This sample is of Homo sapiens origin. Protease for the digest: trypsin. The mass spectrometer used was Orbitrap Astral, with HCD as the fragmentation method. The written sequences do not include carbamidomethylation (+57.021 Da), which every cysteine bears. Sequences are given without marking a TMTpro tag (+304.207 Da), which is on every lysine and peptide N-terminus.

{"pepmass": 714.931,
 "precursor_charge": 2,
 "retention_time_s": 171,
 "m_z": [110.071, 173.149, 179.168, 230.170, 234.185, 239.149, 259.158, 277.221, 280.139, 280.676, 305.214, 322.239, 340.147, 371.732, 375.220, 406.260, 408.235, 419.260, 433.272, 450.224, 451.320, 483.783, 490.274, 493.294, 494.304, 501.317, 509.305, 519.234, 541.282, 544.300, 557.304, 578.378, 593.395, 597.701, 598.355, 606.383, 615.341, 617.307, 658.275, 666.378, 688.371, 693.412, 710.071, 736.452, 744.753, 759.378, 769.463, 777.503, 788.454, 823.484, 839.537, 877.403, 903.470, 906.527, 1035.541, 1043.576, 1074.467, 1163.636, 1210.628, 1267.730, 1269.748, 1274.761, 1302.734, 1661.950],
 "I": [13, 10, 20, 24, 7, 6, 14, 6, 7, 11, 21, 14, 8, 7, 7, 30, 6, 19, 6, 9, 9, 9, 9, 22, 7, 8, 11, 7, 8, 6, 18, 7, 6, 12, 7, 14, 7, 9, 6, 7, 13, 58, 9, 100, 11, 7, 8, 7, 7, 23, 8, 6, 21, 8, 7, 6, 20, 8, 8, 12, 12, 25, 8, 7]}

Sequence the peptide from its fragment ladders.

A neutral mass of 1427.847 Da follows from the precursor at m/z 714.931 with charge 2+.

Stepping through the y ions from the C-terminus, beginning from water plus a proton (19.018):
y1 451.320: +432.302 = K(+304.21)
y ion 736.452: +285.132 = tentatively E + R, or V + W, order unknown
y ion 823.484: +87.032 = S
Subtracting the last y ion from MH+: 605.37 = a gap, not read here

b ladder as read from the N-terminus, with a proton (1.007) as the base:
b1 406.260: +405.253 = T with the terminal +304.21
b2 493.294: +87.034 = S
b3 606.383: +113.089 = L/I
b4 693.412: +87.029 = S

Putting the steps together: TSLS<gap 285.132>K. This is not a full sequence. L is written for L/I.

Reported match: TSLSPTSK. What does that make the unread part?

The gap of 285.132 is PTS, calculated 285.132.
The whole peptide comes to 1427.848 Da, against 1427.847 measured.

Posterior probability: 0.90
What each peak is: cleaved tag 305.214, b1 406.260, y1 451.320, b2 493.294, a3 578.378, b3 606.383, b4 693.412, y4 736.452, y5 823.484